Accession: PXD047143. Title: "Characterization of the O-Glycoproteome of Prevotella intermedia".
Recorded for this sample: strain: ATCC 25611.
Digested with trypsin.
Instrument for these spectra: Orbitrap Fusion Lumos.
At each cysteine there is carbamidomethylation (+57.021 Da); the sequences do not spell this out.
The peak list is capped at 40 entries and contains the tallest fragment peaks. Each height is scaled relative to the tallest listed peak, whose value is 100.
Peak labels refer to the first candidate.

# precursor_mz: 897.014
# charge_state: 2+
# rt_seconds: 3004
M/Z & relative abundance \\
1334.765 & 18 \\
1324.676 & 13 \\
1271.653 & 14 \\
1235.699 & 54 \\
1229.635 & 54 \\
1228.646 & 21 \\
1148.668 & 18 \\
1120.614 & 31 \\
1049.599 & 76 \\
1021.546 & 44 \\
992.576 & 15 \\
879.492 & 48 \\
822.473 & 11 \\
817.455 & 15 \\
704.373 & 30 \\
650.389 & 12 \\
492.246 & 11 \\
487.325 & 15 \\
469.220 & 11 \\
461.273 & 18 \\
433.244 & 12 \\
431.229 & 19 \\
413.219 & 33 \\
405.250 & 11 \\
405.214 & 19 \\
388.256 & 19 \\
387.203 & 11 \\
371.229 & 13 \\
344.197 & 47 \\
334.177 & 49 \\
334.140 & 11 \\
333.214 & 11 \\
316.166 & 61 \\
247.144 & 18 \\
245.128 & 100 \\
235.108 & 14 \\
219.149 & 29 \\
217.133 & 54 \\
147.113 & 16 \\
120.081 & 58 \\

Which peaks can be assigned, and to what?
- immonium F, 120.081
- y1, 147.113
- FVS-H2O internal, 316.166
- FVS internal, 334.177
- PFV internal, 344.197
- y3-NH3, 371.229
- y3, 388.256
- PFVS internal, 431.229
- FVSV internal, 433.244
- y4, 487.325
- TYVQ internal, 492.246
- y5, 650.389
- y7, 822.473
- y8, 879.492
- y9, 992.576
- y10, 1049.599
- y11, 1148.668
- y12, 1235.699
- y13, 1334.765

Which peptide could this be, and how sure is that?
LTPFVSVGLGATYVQIK
How sure: 0.99

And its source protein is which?
DUF6089 domain-containing protein (CTM58_07400, A0A2M8TVK3), residues 128 to 144 (other genes whose proteins hold it: 11).

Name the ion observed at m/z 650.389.
m/z 650.389 represents y5, namely the last 5 residues (YVQIK), charge 1+.